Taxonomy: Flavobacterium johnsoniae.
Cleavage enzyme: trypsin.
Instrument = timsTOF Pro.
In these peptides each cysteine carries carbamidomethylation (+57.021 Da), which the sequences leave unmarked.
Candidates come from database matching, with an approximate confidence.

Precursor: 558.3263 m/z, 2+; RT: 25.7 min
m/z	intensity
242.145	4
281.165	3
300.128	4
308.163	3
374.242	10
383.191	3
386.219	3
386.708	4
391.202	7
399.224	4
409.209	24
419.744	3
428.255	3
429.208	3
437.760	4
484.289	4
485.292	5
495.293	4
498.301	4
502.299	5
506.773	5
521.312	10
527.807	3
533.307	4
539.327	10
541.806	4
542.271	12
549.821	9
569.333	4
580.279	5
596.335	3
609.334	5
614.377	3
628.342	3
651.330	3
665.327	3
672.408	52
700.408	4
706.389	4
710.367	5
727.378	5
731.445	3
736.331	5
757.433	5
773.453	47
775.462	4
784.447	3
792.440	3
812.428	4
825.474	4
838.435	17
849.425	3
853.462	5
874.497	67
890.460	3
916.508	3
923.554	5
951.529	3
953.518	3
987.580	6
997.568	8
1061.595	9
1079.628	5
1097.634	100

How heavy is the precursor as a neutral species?
Mass (neutral) 1114.638 Da, computed as (m/z − 1.00728) × 2.

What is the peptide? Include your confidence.
QLTTLGQNIK (confidence 0.99)

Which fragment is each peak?
374.24 is y3 | 437.76 is y8^2 | 484.29 is y4-H2O | 485.29 is y9-H2O^2 | 502.30 is y4 | 539.33 is b5-H2O | 549.82 is precursor-NH3^2 | 596.34 is b6-H2O | 672.41 is y6 | 773.45 is y7 | 838.44 is b8-H2O | 874.50 is y8 | 951.53 is b9-H2O | 987.58 is y9

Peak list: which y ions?
y3, y4, y6, y7, y8 and y9.

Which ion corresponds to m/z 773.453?
The peak at m/z 773.453 belongs to y7, i.e. the last 7 residues (TLGQNIK), charge 1+.